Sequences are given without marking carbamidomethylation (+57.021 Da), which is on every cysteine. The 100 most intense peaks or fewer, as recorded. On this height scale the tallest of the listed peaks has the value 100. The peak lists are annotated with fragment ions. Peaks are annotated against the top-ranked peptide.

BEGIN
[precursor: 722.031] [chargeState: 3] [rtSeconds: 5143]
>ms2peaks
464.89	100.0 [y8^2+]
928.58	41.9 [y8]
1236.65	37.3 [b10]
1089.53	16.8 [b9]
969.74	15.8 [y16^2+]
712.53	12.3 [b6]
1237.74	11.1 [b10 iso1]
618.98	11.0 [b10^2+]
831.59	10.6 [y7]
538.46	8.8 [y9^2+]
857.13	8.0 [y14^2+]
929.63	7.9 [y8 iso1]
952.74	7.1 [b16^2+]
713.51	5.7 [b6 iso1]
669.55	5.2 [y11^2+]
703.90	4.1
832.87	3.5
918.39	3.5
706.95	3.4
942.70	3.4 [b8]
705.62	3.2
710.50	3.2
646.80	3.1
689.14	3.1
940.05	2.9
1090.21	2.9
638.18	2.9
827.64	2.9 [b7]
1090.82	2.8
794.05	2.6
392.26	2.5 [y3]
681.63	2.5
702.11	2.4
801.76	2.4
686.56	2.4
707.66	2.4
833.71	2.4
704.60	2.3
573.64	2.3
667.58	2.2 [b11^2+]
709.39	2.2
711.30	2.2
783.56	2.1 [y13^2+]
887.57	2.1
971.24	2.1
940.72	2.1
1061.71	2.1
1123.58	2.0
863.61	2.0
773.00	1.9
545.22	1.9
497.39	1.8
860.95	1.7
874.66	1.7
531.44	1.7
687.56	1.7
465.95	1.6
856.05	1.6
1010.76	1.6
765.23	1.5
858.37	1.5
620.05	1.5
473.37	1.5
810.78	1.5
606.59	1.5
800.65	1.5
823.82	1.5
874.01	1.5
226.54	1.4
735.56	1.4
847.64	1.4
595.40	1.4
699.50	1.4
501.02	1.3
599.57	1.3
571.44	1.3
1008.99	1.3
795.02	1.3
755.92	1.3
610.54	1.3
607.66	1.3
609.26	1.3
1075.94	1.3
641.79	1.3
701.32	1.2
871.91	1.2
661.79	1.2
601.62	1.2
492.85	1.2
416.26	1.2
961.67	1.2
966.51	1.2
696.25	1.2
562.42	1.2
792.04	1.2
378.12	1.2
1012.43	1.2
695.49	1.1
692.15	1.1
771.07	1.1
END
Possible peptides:
  ILPQFLDDFFPPQDVMNK, 99%
Modified residues: none | Formula: C102H150N22O28S | Monoisotopic mass: 2163.0711 Da | Intensity explained: 68% | Cleavages seen: 11 of 17 | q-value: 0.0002 | Protein match: Huntingtin (Htt, P42859) | Protein positions: 2956-2973 | Organism: Mus musculus | Neutral mass: 2163.071 Da | Stretches of unproven order: P3-Q4, P12-V15, N17-K18

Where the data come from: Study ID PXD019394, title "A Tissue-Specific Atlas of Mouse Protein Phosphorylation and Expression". The sample originates from Mus musculus. Part of a tissue atlas of mouse protein expression and phosphorylation across nine tissues. These runs hold brain protein expression profiled by GeLC-MS, with 12 gel slices, and testis phosphoproteome profiled by SCX fractionation and IMAC enrichment, with 12 fractions each injected twice. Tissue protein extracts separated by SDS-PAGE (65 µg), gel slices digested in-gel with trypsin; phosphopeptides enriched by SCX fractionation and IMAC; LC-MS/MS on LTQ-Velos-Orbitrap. Sample conditions: run type: fraction series; material: brain; extract: whole proteome, in-gel tryptic digest; fraction: 2. Enzymatic digestion was performed using trypsin. Fragmented using CID. MS2 resolution: low (0.5 m/z tolerance).